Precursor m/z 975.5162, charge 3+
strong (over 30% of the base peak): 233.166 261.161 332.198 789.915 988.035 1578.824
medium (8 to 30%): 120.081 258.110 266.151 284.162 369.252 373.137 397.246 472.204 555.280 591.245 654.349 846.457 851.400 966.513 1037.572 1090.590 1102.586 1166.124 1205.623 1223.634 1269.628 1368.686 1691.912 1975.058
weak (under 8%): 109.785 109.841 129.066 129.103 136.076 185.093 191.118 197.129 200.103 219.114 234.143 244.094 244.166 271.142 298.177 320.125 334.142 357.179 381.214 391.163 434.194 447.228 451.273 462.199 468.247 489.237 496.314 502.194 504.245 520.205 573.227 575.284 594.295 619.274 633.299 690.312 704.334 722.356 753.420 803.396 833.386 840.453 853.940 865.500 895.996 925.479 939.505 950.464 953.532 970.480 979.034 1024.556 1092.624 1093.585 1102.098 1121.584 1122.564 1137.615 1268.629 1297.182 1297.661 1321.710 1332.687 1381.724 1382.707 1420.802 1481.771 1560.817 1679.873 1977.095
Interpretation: FLAFDGAEVPSVLPLYDHSLVVSSFSK (98%)
Mods: none; Chemical formula: C138H206N30O40; Theoretical neutral mass: 2923.5008 Da; Mass error: +8.9 ppm; Matched intensity: 77%; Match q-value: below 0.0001; Measured neutral mass: 2923.527 Da
Interpreted peaks: 988.035 = y18++, 261.161 = b2, 1578.824 = y14, 233.166 = a2, 332.198 = b3, 789.915 = y14++, 120.081 = immonium F, 284.162 = internal-VPS, 397.246 = internal-PSVL, 846.457 = y15++, 373.137 = internal-DGAE, 1037.572 = y19++, 555.280 = y5, 654.349 = y6, 266.151 = internal-VPS-H2O, 1090.590 = y10, 1205.623 = y11, 1975.058 = y18, 1223.634 = y23++, 1368.686 = y12, 851.400 = b8, 1166.124 = y22++, 258.110 = internal-GAE, 1691.912 = y15, 334.142 = internal-AFD, 594.295 = b5, 953.532 = y9, 950.464 = b9, 753.420 = y7, 1102.098 = y20++, 979.034 = y18-H2O++, 244.094 = internal-DGA, 704.334 = b7-H2O, 357.179 = internal-GAEV, 391.163 = internal-AFDG, 191.118 = internal-AF-CO, 1297.182 = y24++, 468.247 = y4, 185.093 = internal-PS, 136.076 = immonium Y, 381.214 = y3, 1481.771 = y13, 234.143 = y2, 939.505 = y17++, 320.125 = internal-FDG, 1137.615 = y21++, 447.228 = internal-LAFD, 219.114 = internal-AF, 895.996 = y16++, 1332.687 = y25++, 129.103 = y1-H2O, 722.356 = b7, 1093.585 = y20-NH3++, 1560.817 = y14-H2O, 633.299 = b6-H2O, 129.066 = internal-GA, 833.386 = b8-H2O, 197.129 = internal-VP, 489.237 = internal-PLYD

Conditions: Organisms in this study: Nitratidesulfovibrio vulgaris str. Hildenborough and Methanococcus maripaludis S2. Recorded for this sample: material: whole cells; medium: CCMA medium, anaerobic, 37 °C; time: stationary phase. Protein cleavage by trypsin. The instrument was Orbitrap Exploris 480, and the fragmentation method was HCD.